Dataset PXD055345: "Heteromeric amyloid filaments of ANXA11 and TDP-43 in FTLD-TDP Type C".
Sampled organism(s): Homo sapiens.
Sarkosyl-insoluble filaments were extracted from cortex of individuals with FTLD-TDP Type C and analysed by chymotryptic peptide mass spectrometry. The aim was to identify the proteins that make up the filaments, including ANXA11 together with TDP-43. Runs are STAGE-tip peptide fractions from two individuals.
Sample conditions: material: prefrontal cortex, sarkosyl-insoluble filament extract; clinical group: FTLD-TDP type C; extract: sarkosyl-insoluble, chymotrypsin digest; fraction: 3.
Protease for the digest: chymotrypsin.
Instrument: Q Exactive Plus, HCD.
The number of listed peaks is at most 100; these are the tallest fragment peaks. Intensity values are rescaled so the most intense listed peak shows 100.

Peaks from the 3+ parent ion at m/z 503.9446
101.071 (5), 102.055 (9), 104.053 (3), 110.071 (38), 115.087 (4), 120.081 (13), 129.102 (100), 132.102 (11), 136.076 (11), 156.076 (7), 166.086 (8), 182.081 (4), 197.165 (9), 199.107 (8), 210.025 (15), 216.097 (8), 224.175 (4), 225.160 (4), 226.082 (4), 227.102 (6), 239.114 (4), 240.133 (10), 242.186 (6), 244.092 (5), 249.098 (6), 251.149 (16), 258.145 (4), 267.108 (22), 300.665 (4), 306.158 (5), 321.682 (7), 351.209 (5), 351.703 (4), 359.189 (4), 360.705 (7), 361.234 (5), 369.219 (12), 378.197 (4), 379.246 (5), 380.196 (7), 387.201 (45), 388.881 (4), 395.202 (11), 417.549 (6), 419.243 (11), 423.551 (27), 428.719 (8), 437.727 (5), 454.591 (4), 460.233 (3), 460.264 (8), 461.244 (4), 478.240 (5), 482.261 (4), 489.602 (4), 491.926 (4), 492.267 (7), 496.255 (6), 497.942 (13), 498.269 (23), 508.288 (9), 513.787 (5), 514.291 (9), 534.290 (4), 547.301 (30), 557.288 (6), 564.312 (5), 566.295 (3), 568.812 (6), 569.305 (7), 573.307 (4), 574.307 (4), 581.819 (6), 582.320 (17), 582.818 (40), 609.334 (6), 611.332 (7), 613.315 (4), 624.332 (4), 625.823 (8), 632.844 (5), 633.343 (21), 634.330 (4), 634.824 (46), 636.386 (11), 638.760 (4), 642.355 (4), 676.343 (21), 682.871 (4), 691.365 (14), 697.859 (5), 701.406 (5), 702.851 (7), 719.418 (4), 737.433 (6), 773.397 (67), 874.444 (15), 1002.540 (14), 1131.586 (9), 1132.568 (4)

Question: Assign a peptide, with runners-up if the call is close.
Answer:
#1 KLHEKTPEQLRM (prob. 99%)

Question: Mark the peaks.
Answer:
306.158  y2
419.243  y3
547.301  y4
676.343  y5
773.397  y6
387.201  y6^2
874.444  y7
437.727  y7^2
1002.540  y8
1131.586  y9
566.295  y9^2
634.824  y10^2
423.551  y10^3
691.365  y11^2
461.244  y11^3
242.186  b2
379.246  b3
508.288  b4
636.386  b5
737.433  b6
369.219  b6^2
482.261  b8^2
378.197  y6-H2O^2
428.719  y7-H2O^2
557.288  y9-H2O^2
625.823  y10-H2O^2
224.175  b2-H2O
225.160  b2-NH3
361.234  b3-H2O
719.418  b6-H2O
360.705  b6-NH3^2
497.942  parent-H2O^3
498.269  parent-NH3^3
199.107  internal TP
227.102  internal PE
239.114  internal HE-CO
240.133  internal EK-H2O
249.098  internal HE-H2O
251.149  internal LH
258.145  internal EK
267.108  internal HE
359.189  internal EKT
395.202  internal HEK
496.255  internal HEKT
101.071  Imm-Q
102.055  Imm-E
104.053  Imm-M
110.071  Imm-H